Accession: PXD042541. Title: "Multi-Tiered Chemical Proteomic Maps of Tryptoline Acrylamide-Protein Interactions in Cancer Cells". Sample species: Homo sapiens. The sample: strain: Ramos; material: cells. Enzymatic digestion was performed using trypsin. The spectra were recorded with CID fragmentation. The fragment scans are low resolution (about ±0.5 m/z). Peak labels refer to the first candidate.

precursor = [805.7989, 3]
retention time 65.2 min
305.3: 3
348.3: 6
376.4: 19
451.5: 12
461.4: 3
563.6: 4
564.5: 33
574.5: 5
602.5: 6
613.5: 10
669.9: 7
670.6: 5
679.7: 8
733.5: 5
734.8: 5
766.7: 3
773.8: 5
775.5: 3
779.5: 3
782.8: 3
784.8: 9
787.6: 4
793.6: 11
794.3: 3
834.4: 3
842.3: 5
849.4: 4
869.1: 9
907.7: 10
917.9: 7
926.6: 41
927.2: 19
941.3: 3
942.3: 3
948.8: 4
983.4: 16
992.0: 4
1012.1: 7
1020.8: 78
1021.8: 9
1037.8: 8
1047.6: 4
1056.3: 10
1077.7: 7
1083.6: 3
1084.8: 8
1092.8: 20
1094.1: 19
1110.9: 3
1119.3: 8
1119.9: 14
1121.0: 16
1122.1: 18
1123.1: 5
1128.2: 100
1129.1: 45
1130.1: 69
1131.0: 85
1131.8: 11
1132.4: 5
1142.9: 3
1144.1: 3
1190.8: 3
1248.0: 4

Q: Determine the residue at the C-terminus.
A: Lysine, i.e. K.

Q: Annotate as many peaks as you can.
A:
348.3: a1
376.4: b1
451.5: y1
564.5: y2
574.5: a3
602.5: b3
613.5: y5(2+)
679.7: y3
733.5: b4
734.8: y7(2+)
775.5: y4-H2O
793.6: y4
834.4: b5
842.3: y9(2+)
869.1: b10(2+)
907.7: y10(2+)
926.6: b11(2+)
948.8: b6
983.4: b12(2+)
1020.8: y12(2+)
1077.7: b7
1190.8: b8

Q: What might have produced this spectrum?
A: [+304.2071]-APEMTNELK[+304.2071]NDLK[+304.2071] - secure

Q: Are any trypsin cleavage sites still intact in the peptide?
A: Missed cleavages: 1; C-terminal to K9.

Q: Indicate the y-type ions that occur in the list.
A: y1, y2, y3, y4, y5, y7, y9, y10 and y12.